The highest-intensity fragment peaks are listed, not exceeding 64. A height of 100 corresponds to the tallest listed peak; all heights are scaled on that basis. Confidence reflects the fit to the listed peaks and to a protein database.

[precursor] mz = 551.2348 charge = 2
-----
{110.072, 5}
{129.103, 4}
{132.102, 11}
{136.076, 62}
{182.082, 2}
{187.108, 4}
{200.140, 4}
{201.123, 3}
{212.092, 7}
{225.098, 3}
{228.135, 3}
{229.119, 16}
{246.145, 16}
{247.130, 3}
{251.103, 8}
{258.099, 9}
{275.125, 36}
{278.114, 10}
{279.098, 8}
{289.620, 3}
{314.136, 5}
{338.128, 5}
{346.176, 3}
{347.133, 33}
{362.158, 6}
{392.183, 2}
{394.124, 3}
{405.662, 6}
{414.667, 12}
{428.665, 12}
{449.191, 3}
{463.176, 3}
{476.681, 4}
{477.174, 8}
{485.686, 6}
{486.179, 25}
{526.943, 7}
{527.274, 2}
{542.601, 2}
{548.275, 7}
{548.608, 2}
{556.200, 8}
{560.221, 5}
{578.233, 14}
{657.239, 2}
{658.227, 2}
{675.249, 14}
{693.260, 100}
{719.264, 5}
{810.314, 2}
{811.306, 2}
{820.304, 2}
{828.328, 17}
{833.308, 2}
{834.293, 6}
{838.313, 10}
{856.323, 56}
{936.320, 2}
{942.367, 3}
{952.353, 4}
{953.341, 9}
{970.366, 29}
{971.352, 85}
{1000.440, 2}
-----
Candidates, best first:
#1 HHSSEDYNL 99%
Modifications: none
Formula: C46H64N14O18
Calculated mass: 1100.4523 Da
Precursor mass error: +2.5 ppm
Observed mass: 1100.455 Da
Order taken from the database: none
Explained peaks: immonium H (110.07); y(1) (132.10); immonium Y (136.08); b(4)²⁺ (225.10); y(2)-H2O (228.14); y(2)-NH3 (229.12); y(2) (246.15); a(2) (247.13); internal-DY-CO (251.10); b(2) (275.13); internal-YN (278.11); internal-DY (279.10); b(5)²⁺ (289.62); b(6)-H2O²⁺ (338.13); b(6)²⁺ (347.13); b(3) (362.16); y(3)-NH3 (392.18); b(7)²⁺ (428.67); b(4) (449.19); b(8)-H2O²⁺ (476.68); b(8)-NH3²⁺ (477.17); b(8)²⁺ (485.69); b(5)-H2O (560.22); b(5) (578.23); b(6)-H2O (675.25); b(6) (693.26); y(7)-NH3 (810.31); a(7) (828.33); b(7)-H2O (838.31); b(7) (856.32); a(8) (942.37); b(8)-H2O (952.35); b(8)-NH3 (953.34); b(8) (970.37)

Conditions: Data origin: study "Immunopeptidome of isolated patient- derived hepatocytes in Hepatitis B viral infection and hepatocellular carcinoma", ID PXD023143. Source organism: Homo sapiens. Sample conditions: extract: HLA-I bound peptides (immunoprecipitation). No enzymatic digestion preceded the measurement of these peptides. Note that the data were acquired on Orbitrap Fusion Lumos with HCD fragmentation.